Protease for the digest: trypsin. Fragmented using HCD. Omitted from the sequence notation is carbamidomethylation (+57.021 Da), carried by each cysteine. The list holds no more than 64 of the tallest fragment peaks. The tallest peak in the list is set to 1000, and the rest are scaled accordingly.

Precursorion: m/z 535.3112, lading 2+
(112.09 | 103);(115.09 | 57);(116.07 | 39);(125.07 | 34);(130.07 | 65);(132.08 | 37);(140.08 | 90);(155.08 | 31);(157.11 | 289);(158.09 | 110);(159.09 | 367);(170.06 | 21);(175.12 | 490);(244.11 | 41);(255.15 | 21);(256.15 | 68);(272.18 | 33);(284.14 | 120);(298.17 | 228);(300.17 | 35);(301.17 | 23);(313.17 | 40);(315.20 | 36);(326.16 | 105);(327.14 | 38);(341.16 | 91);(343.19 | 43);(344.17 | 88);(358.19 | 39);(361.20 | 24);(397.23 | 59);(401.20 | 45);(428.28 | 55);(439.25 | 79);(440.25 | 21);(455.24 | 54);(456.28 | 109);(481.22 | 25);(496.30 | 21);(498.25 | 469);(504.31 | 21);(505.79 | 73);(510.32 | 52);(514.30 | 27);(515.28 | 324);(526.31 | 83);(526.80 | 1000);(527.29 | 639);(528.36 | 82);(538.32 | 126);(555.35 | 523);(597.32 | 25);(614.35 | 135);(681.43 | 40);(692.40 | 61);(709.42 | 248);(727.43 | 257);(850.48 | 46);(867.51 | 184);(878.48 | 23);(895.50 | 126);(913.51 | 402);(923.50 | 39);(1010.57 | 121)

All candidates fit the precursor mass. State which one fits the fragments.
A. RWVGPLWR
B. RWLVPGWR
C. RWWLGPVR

Answer: B

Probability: 0.99
What each peak is:
- imm R-NH3, 112.09
- PG internal, 155.08
- y1-H2O, 157.11
- y1-NH3, 158.09
- imm W, 159.09
- y1, 175.12
- GW internal, 244.11
- WL-CO internal, 272.18
- WL internal, 300.17
- a2, 315.20
- b2-NH3, 326.16
- PGW internal, 341.16
- b2, 343.19
- y2-NH3, 344.17
- y2, 361.20
- y3-NH3, 401.20
- a3, 428.28
- b3-NH3, 439.25
- b3, 456.28
- WLVP internal, 496.30
- y4-NH3, 498.25
- y4, 515.28
- prec-H2O²⁺, 526.31
- prec-NH3²⁺, 526.80
- b4-NH3, 538.32
- b4, 555.35
- y5-NH3, 597.32
- y5, 614.35
- a6, 681.43
- b6-NH3, 692.40
- b6, 709.42
- y6, 727.43
- a7, 867.51
- b7-NH3, 878.48
- b7, 895.50
- y7, 913.51